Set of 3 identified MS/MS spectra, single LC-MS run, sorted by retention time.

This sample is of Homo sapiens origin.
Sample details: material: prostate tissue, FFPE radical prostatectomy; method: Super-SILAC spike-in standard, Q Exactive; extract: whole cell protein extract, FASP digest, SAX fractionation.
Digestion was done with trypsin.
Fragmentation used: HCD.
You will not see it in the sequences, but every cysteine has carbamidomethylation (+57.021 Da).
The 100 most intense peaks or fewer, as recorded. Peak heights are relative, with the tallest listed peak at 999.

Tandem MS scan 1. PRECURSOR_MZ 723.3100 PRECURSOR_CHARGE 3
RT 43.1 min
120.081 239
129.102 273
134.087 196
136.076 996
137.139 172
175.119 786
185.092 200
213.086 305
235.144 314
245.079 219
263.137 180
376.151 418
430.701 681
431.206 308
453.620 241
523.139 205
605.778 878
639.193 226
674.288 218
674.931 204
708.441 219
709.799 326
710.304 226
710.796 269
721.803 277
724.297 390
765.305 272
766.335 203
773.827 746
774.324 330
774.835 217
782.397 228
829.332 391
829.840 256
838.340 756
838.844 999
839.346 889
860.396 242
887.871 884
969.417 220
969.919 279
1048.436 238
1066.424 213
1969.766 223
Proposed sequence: ETYVEQEQGEN[+0.9840]ANDRNDR
Confidence in the match: very likely
Formula: C85H130N28O39
Monoisotopic mass: 2166.9050 Da
Mass error: +1.5 ppm
Share of listed intensity explained: 67%
Backbone bonds with an ion: 7 of 17
Assignments: 175.119 [y1] | 860.396 [y7] | 430.701 [y7^2+] | 709.799 [y12^2+] | 773.827 [y13^2+] | 838.340 [y14^2+] | 887.871 [y15^2+] | 969.417 [y16^2+] | 765.305 [y13-NH3^2+] | 829.332 [y14-H2O^2+] | 213.086 [b2-H2O] | 376.151 [b3-H2O] | 235.144 [internal YV-CO] | 245.079 [internal EN[+0.9840]] | 263.137 [internal YV] | 136.076 [immonium Y] | 431.206 [y7^2+ isotope] | 710.304 [y12^2+ isotope] | 774.324 [y13^2+ isotope] | 829.840 [y14-H2O^2+ isotope] | 838.844 [y14^2+ isotope] | 839.346 [y14^2+ 2nd isotope] | 969.919 [y16^2+ isotope]

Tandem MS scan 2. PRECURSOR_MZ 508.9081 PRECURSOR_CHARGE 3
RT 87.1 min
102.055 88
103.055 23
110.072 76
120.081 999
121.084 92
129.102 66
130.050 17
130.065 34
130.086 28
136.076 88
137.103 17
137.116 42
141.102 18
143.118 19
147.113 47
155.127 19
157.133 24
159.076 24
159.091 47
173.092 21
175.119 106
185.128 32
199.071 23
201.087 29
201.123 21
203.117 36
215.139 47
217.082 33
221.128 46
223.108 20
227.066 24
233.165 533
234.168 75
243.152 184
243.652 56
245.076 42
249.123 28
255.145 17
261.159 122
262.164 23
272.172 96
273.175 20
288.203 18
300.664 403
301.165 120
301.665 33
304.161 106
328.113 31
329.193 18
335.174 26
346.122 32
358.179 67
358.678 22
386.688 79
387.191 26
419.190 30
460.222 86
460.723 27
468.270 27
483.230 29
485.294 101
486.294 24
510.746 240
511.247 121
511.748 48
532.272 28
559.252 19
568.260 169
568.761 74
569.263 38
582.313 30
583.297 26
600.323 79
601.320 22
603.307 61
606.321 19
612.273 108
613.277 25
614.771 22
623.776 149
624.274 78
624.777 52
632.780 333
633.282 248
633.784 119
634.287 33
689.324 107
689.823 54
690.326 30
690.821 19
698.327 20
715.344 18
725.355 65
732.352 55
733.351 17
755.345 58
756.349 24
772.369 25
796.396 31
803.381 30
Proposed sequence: FLEDTFGN[+0.9840]DGRPR
Confidence in the match: near certain
Formula: C66H97N19O23
Monoisotopic mass: 1523.7005 Da
Mass error: +1.3 ppm
Share of listed intensity explained: 80%
Backbone bonds with an ion: 11 of 12
Assignments: 175.119 [y1] | 272.172 [y2] | 485.294 [y4] | 243.152 [y4^2+] | 600.323 [y5] | 300.664 [y5^2+] | 715.344 [y6] | 358.179 [y6^2+] | 772.369 [y7] | 386.688 [y7^2+] | 460.222 [y8^2+] | 510.746 [y9^2+] | 568.260 [y10^2+] | 632.780 [y11^2+] | 689.324 [y12^2+] | 261.159 [b2] | 255.145 [y2-NH3] | 468.270 [y4-NH3] | 582.313 [y5-H2O] | 583.297 [y5-NH3] | 698.327 [y6-NH3] | 755.345 [y7-NH3] | 559.252 [y10-H2O^2+] | 623.776 [y11-H2O^2+] | 233.165 [a2] | 199.071 [internal DT-H2O] | 217.082 [internal DT] | 221.128 [internal TF-CO] | 227.066 [internal ED-H2O] | 245.076 [internal ED] | 249.123 [internal TF] | 328.113 [internal EDT-H2O] | 346.122 [internal EDT] | 102.055 [immonium E] | 120.081 [immonium F] | 121.084 [immonium F isotope] | 234.168 [a2 isotope] | 243.652 [y4^2+ isotope] | 262.164 [b2 isotope] | 273.175 [y2 isotope] | 301.165 [y5^2+ isotope] | 301.665 [y5^2+ 2nd isotope] | 358.678 [y6^2+ isotope] | 387.191 [y7^2+ isotope] | 460.723 [y8^2+ isotope] | 486.294 [y4 isotope] | 511.247 [y9^2+ isotope] | 511.748 [y9^2+ 2nd isotope] | 568.761 [y10^2+ isotope] | 569.263 [y10^2+ 2nd isotope] | 601.320 [y5 isotope] | 624.274 [y11-H2O^2+ isotope] | 624.777 [y11-H2O^2+ 2nd isotope] | 633.282 [y11^2+ isotope] | 633.784 [y11^2+ 2nd isotope] | 634.287 [y11^2+ 3rd isotope] | 689.823 [y12^2+ isotope] | 690.326 [y12^2+ 2nd isotope] | 756.349 [y7-NH3 isotope]

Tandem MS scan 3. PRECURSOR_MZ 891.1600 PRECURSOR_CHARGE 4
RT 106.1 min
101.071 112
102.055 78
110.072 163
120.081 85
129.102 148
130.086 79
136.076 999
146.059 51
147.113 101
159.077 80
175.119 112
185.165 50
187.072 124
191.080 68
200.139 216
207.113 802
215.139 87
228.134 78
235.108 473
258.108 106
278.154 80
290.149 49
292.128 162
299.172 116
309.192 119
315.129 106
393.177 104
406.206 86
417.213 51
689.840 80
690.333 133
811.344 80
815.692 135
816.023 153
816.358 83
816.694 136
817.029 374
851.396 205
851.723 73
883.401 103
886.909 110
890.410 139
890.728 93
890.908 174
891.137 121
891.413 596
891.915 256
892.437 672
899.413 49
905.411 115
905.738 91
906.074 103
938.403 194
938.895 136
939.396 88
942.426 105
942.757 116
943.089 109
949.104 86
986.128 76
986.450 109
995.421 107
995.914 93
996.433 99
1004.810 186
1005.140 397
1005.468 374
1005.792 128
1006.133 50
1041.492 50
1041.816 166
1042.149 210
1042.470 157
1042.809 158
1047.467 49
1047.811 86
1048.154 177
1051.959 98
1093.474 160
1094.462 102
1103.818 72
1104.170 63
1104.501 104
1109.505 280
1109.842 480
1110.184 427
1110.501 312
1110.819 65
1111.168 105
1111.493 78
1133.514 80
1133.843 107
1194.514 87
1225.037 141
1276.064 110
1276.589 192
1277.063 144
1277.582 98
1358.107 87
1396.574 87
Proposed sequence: YAGEQGLQYPTHLINPSASHSDTPETEETEMK isolated at M+1
Confidence in the match: very likely
Formula: C152H230N40O57S
Monoisotopic mass: 3559.6049 Da
Share of listed intensity explained: 46%
Backbone bonds with an ion: 14 of 31
Assignments: 147.113 [y1] | 278.154 [y2] | 1093.474 [y9] | 1194.514 [y10] | 1396.574 [y12] | 938.403 [y17^2+] | 995.421 [y18^2+] | 1051.959 [y19^2+] | 1276.064 [y23^2+] | 905.411 [y24^3+] | 1004.810 [y27^3+] | 1047.467 [y28^3+] | 1109.505 [y30^3+] | 235.108 [b2] | 292.128 [b3] | 129.102 [y1-H2O] | 130.086 [y1-NH3] | 207.113 [a2] | 890.908 [parent^4+] | 258.108 [internal AGE] | 299.172 [internal QGL] | 315.129 [internal GEQ] | 101.071 [immonium Q] | 102.055 [immonium E] | 110.072 [immonium H] | 136.076 [immonium Y] | 905.738 [y24^3+ isotope] | 906.074 [y24^3+ 2nd isotope] | 995.914 [y18^2+ isotope] | 1005.140 [y27^3+ isotope] | 1005.468 [y27^3+ 2nd isotope] | 1047.811 [y28^3+ isotope] | 1048.154 [y28^3+ 2nd isotope] | 1109.842 [y30^3+ isotope] | 1110.184 [y30^3+ 2nd isotope]